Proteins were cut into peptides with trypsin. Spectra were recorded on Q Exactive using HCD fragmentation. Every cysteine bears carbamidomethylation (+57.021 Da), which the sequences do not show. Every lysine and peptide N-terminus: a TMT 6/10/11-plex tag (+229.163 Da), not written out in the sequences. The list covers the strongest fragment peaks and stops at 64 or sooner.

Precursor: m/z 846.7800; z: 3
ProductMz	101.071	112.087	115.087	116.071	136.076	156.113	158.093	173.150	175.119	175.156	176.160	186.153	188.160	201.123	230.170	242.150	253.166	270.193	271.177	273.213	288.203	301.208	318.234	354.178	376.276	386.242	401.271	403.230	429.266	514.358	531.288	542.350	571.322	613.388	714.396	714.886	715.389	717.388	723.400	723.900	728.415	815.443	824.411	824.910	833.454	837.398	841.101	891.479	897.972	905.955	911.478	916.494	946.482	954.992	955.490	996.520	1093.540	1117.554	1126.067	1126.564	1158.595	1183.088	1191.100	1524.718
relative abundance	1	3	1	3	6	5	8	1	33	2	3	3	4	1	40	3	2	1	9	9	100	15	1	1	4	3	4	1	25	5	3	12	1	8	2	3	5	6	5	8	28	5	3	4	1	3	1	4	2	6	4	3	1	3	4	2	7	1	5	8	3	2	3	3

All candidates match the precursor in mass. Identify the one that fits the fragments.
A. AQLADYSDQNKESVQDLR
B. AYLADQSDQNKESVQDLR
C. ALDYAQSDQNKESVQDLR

Best fit: A
A count of matched b and y ions gives 17 for A, 12 for B and 12 for C.

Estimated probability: 0.99
Peaks accounted for: 175.119 = y1, 288.203 = y2, 403.230 = y3, 531.288 = y4, 717.388 = y6, 723.400 = y10^2+, 905.955 = y13^2+, 301.208 = b1, 429.266 = b2, 542.350 = b3, 613.388 = b4, 728.415 = b5, 891.479 = b6, 1093.540 = b8, 911.478 = b12^2+, 954.992 = b13^2+, 1126.067 = b16^2+, 158.093 = y1-17, 270.193 = y2-18, 271.177 = y2-17, 714.396 = y10-18^2+, 714.886 = y10-17^2+, 946.482 = b13-17^2+, 1117.554 = b16-17^2+, 273.213 = a1, 401.271 = a2, 514.358 = a3, 841.101 = precursor-17^3+, 242.150 = int(QL), 101.071 = immonium Q, 112.087 = immonium R-17, 136.076 = immonium Y, 230.170 = intact tag, 715.389 = y10-17^2+ isotope, 723.900 = y10^2+ isotope, 955.490 = b13^2+ isotope, 1126.564 = b16^2+ isotope